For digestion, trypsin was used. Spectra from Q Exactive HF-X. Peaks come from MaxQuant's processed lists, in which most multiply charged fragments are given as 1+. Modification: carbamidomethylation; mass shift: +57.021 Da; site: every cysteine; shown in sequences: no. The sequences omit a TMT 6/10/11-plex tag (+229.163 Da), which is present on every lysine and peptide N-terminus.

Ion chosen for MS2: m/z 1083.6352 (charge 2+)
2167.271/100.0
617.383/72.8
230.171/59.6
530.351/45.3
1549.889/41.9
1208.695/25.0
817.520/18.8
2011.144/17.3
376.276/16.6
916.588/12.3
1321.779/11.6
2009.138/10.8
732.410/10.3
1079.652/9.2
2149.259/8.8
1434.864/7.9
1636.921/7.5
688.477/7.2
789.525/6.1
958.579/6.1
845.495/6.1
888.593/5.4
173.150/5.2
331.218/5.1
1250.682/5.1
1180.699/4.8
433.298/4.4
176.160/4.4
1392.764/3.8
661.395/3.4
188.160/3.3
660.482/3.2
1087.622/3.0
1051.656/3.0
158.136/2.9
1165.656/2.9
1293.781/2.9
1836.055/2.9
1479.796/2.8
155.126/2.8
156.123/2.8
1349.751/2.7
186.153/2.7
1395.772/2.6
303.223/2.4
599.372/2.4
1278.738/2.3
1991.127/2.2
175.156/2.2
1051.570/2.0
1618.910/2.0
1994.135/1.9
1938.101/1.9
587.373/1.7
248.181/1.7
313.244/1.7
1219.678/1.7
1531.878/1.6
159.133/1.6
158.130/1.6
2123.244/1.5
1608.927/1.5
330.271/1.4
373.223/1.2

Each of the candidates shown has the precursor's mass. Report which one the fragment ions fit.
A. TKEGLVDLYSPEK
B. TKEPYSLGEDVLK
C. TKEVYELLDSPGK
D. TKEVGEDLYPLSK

Candidate C, TKEVYELLDSPGK. In terms of matched b and y ions, the counts are 6 for A, 7 for B, 22 for C and 8 for D.

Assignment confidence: firm
Annotation:
617.383 y4
230.171 whole tag
530.351 y3
1549.889 b9
1208.695 b6
817.520 b3
376.276 y1
916.588 b4
1321.779 b7
732.410 y5
1079.652 b5
1434.864 b8
1636.921 b10
688.477 b2
789.525 a3
958.579 y7
845.495 y6
888.593 a4
331.218 b1
1250.682 y9
1180.699 a6
433.298 y2
661.395 b7++
660.482 a2
1087.622 y8
1051.656 a5
1293.781 a7
1836.055 y12
1349.751 y10
303.223 a1
599.372 y4-H2O
1618.910 b10-H2O
1531.878 b9-H2O
1608.927 a10